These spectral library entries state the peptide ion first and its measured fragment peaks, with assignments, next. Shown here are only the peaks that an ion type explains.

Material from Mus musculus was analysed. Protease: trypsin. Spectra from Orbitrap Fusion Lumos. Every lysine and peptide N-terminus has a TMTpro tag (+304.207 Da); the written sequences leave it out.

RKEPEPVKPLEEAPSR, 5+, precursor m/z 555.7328
- 158.092:9 = y1-NH3
- 175.119:25 = y1
- 305.214:24 = intact tag
- 342.177:17 = y3-NH3
- 359.203:17 = y3
- 430.241:49 = y4
- 482.299:38 = b7(3+)
- 511.834:11 = b3(2+)
- 559.283:35 = y5
- 616.368:15 = b5-NH3(2+)
- 688.326:38 = y6
- 801.409:23 = y7
- 898.462:100 = y8
- 994.665:25 = a3
- 1005.634:20 = b3-NH3
- 1022.660:55 = b3
- 1220.760:18 = a5
- 1248.757:55 = b5
- 1330.767:13 = y9
- 1416.885:16 = a7
- 1444.876:15 = b7
- 1526.886:65 = y11
- 1752.979:31 = y13
- 1849.181:19 = a8
- 1860.155:13 = b8-NH3
- 1877.179:63 = b8
- 2087.312:15 = b10
- 2216.354:23 = b11
- 2345.401:42 = b12
How sure: confident

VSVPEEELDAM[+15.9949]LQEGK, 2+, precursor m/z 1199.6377
- 305.214:16 = intact tag
- 376.287:21 = a1
- 404.282:59 = b1
- 451.319:20 = y1
- 473.301:11 = b2-H2O
- 491.313:73 = b2
- 508.341:34 = y2
- 562.387:28 = a3
- 572.372:29 = b3-H2O
- 590.382:100 = b3
- 637.382:31 = y3
- 713.297:15 = internal PEEELD
- 748.409:9 = y4-NH3
- 765.439:27 = y4
- 816.475:8 = b5
- 878.527:13 = y5
- 945.512:12 = b6
- 961.559:10 = y6-CH4SO
- 1025.559:8 = y6
- 1032.595:23 = y7-CH4SO
- 1074.562:7 = b7
- 1147.628:13 = y8-CH4SO
- 1187.645:11 = b8
- 1211.625:9 = y8
- 1302.668:23 = b9
- 1373.708:16 = b10
- 1520.740:8 = b11
- 1744.886:30 = y13-CH4SO
- 1808.878:17 = y13
- 1930.978:9 = y15-CH4SO
How sure: confident

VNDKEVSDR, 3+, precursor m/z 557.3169
- 158.092:15 = y1-NH3
- 175.118:100 = y1
- 305.214:48 = intact tag
- 360.151:8 = y3-NH3
- 377.178:8 = y3
- 404.281:21 = b1
- 476.246:23 = y4
- 533.328:10 = b4(2+)
- 633.350:22 = b3
- 1037.589:27 = y6
- 1194.695:21 = b5
- 1266.653:8 = y8
- 1293.759:12 = b6
- 1495.808:21 = b8
How sure: confident

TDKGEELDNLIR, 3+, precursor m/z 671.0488
- 175.119:52 = y1
- 271.176:6 = y2-NH3
- 288.203:6 = y2
- 305.214:20 = intact tag
- 401.287:5 = y3
- 406.261:7 = b1
- 490.331:5 = internal KG
- 498.304:7 = y4-NH3
- 515.329:100 = y4
- 521.289:22 = b2
- 630.355:7 = y5
- 665.379:5 = precursor-NH3(3+)
- 743.441:15 = y6
- 862.468:4 = b10(2+)
- 872.482:11 = y7
- 953.592:5 = b3
- 1058.544:10 = y9
- 1139.652:9 = b5
- 1268.697:14 = b6
- 1490.848:12 = y10
- 1496.806:23 = b8
- 1610.845:19 = b9
How sure: confident